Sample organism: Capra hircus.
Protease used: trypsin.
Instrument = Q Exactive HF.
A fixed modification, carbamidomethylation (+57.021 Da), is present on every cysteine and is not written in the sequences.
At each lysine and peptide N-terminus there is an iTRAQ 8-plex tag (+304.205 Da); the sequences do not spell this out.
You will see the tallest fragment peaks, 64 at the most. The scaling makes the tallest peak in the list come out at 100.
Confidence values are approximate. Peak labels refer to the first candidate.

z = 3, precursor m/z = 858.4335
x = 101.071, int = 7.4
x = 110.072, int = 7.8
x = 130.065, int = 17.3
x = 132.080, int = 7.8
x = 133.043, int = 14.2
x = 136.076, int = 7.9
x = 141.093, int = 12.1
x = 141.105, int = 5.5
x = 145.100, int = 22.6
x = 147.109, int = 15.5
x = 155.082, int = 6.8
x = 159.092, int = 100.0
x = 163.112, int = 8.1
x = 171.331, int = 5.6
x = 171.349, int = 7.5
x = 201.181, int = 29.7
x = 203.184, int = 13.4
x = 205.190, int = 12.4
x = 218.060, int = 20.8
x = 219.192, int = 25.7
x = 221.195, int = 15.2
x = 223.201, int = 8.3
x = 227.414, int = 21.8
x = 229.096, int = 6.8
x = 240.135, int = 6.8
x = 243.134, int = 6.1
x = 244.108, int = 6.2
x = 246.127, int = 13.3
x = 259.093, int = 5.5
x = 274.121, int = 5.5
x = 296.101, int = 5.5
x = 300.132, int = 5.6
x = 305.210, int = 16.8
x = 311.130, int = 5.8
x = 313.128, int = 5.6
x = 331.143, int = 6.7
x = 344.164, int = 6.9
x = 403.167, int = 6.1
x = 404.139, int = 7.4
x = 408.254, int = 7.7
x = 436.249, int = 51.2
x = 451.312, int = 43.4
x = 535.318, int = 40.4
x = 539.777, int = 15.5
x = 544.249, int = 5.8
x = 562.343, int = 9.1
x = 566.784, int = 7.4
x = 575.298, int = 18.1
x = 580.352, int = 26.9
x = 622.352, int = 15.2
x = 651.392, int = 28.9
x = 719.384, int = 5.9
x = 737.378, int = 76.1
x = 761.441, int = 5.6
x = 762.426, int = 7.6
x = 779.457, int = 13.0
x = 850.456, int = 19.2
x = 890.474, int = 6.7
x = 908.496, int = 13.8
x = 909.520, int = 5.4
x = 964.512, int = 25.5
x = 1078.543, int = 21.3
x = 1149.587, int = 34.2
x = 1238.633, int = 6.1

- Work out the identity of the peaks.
  * 101.071 = immonium Q
* 133.043 = immonium C(cam)
* 159.092 = immonium W
* 218.060 = internal GC
* 243.134 = internal LE
* 244.108 = internal WG
* 246.127 = internal CL-CO
* 274.121 = internal CL
* 305.210 = intact tag
* 331.143 = internal GCL
* 404.139 = internal WGC
* 408.254 = a1
* 436.249 = b1
* 451.312 = y1
* 535.318 = b2
* 562.343 = y2-H2O
* 580.352 = y2
* 622.352 = b3
* 651.392 = y3
* 719.384 = b4-H2O
* 737.378 = b4
* 761.441 = y4-H2O
* 762.426 = y4-NH3
* 779.457 = y4
* 850.456 = b5
* 890.474 = y5-H2O
* 908.496 = y5
* 964.512 = b6
* 1078.543 = b7
* 1149.587 = b8
* 1238.633 = y8

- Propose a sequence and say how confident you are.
  MVSDINNAWGCLEQAEK (confidence 0.99)

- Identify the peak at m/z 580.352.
  mz=580.352; ion=y2; description=the last 2 residues (EK), charge 1+

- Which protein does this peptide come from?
  Actinin alpha 1 (ACTN1, A0A452ETN5), residues 360 to 376.

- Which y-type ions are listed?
  y1, y2, y3, y4, y5 and y8.

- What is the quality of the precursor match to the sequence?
  The error is -3.4 ppm, given a calculated m/z of 858.4364.